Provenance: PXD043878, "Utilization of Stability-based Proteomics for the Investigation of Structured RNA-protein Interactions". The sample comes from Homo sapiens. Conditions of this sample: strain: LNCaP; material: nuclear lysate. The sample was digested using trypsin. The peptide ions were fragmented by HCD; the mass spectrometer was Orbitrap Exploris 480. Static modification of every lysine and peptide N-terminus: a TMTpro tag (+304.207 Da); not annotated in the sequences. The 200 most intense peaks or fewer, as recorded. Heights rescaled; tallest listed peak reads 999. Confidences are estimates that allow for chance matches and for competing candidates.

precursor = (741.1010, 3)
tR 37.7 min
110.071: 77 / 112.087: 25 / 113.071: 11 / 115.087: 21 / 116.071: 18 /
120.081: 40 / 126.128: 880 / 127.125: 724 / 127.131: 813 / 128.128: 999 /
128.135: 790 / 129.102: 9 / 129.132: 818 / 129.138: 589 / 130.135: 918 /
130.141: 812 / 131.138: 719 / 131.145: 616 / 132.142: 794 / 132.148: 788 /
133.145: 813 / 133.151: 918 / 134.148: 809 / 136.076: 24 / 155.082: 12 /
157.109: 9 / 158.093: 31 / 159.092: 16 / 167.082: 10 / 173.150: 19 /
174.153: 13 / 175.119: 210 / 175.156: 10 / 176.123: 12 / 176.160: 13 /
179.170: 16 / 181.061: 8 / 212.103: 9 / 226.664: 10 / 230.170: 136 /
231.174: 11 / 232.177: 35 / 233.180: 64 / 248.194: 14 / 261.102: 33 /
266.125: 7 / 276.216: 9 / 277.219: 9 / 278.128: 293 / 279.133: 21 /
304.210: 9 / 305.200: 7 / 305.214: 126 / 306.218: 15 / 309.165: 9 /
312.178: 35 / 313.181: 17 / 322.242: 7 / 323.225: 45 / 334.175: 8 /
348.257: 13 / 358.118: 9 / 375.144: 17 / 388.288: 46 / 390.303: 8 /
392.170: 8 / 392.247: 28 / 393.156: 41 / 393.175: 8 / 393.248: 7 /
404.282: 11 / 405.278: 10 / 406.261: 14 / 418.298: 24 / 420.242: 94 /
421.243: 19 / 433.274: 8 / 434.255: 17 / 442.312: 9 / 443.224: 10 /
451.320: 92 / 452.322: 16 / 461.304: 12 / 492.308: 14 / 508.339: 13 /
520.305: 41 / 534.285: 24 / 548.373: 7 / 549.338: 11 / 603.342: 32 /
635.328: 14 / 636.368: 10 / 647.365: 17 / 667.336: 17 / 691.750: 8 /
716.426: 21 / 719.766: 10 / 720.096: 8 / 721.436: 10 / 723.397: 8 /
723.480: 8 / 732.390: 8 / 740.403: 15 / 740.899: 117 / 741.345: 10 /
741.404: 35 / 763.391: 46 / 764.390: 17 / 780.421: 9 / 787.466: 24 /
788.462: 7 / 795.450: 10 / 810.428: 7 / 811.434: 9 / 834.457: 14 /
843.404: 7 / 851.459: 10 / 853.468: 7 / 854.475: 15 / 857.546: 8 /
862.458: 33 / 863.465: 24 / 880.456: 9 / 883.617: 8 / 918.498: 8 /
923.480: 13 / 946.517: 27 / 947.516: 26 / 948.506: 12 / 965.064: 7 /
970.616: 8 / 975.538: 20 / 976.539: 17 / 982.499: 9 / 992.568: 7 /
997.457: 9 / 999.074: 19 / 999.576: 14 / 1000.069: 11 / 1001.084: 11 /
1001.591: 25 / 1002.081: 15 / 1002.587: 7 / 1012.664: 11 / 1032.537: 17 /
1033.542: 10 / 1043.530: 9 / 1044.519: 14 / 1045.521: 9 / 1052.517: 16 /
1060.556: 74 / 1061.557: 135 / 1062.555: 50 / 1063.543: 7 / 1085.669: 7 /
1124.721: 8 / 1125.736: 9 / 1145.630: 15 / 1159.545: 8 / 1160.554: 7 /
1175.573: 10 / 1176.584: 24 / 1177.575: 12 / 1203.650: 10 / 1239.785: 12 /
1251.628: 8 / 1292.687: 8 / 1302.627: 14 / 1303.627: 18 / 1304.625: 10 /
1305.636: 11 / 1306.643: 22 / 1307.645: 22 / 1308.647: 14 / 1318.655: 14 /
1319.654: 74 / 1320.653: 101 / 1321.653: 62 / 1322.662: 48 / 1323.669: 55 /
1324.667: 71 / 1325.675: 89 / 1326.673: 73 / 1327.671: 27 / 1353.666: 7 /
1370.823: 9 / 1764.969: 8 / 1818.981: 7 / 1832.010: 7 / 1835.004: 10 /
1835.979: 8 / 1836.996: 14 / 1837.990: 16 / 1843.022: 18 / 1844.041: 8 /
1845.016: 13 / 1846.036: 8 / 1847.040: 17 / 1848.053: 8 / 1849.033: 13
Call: SQM[+15.9949]LAMNIEKK - 90%
PTMs: oxidation on M3
Calculated monoisotopic mass: 2220.2792 Da
Mass error: +0.9 ppm
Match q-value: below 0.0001
From protein: Eukaryotic translation initiation factor 3 subunit E (EIF3E, P60228)
Residues: 415-425
Taxon: Homo sapiens
Order not fixed by the main ion series: none
Matched peaks:
126.128,reporter ion
127.125,reporter ion
127.131,reporter ion
128.128,reporter ion
128.135,reporter ion
129.132,reporter ion
129.138,reporter ion
130.135,reporter ion
130.141,reporter ion
131.138,reporter ion
131.145,reporter ion
132.142,reporter ion
132.148,reporter ion
133.145,reporter ion
133.151,reporter ion
134.148,reporter ion
305.214,intact tag
306.218,intact tag isotope
392.247,b_1
393.248,b_1 isotope
442.312,y_2++
451.320,y_1
452.322,y_1 isotope
492.308,a_2
520.305,b_2
603.342,b_3-CH4SO
667.336,b_3
716.426,b_4-CH4SO
719.766,prec-CH4SO+++
720.096,prec-CH4SO+++ isotope
721.436,y_7++
763.391,b_4-NH3
764.390,b_4-NH3 isotope
780.421,b_4
787.466,b_5-CH4SO
851.459,b_5
883.617,y_2
918.498,b_6-CH4SO
982.499,b_6
1012.664,y_3
1032.537,b_7-CH4SO
1033.542,b_7-CH4SO isotope
1125.736,y_4
1145.630,b_8-CH4SO
1239.785,y_5
1320.653,b_9-H2O
1321.653,b_9-H2O isotope
1322.662,b_9-H2O 2nd isotope
1323.669,b_9-H2O 3rd isotope
1370.823,y_6